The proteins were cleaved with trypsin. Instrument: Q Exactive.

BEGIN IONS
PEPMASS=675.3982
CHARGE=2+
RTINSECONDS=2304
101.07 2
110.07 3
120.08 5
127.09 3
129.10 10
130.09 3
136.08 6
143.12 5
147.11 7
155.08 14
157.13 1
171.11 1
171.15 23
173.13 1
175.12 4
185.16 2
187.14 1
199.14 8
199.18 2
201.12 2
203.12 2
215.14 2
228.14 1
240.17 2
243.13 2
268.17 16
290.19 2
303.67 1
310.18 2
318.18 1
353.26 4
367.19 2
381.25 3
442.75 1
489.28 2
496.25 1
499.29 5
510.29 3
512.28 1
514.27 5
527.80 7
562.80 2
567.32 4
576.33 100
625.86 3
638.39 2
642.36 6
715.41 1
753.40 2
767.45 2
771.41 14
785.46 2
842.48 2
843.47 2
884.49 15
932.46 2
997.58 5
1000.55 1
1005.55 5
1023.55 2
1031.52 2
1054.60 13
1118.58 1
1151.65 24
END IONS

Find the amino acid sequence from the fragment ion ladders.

Precursor m/z 675.3982, charge 2+, neutral mass 1348.782 Da.

Reading the y ions from the C-terminus, with water plus a proton (19.018) as the start:
y1 147.11: +128.09 = K
y2 310.18: +163.07 = Y
y3 367.19: +57.01 = G
y4 514.27: +147.08 = F
y5 642.36: +128.09 = K
y6 771.41: +129.05 = E
y7 884.49: +113.08 = L/I
y8 997.58: +113.09 = L/I
y9 1054.60: +57.02 = G
y10 1151.65: +97.05 = P
Going from the last y ion to the whole peptide (MH+): 198.14 = tentatively V + V

Result: {198.14}PGLLEKFGYK, incomplete where a mass is shown. Each L may be isoleucine.

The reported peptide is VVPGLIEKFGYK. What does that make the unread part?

VV weighs 198.137, for the gap of 198.14.
Whole peptide: calculated 1348.775 Da, measured 1348.782.

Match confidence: 99%
Ion assignments: y1+ +K = 147.11; y2+ +Y = 310.18; y3+ +G = 367.19; y4+ +F = 514.27; y5+ +K = 642.36; y6+ +E = 771.41; y7+ +I = 884.49; y7++ = 442.75; y8+ +L = 997.58; y8++ = 499.29; y9+ +G = 1054.60; y9++ = 527.80; y10+ +P = 1151.65; y10++ = 576.33; y11++ +V = 625.86; b2+ +VV = 199.14; y1-H2O+ = 129.10; y1-NH3+ = 130.09; y4-H2O+ = 496.25; y6-H2O+ = 753.40; y10-H2O++ = 567.32; a2+ = 171.15; internal PG-CO = 127.09; internal GL-CO = 143.12; internal PG = 155.08; internal GL = 171.11; internal IE-CO = 215.14; internal IE = 243.13; internal PGL = 268.17; internal PGLI = 381.25; internal PGLIE = 510.29; internal PGLIEK = 638.39; imm F = 120.08; imm Y = 136.08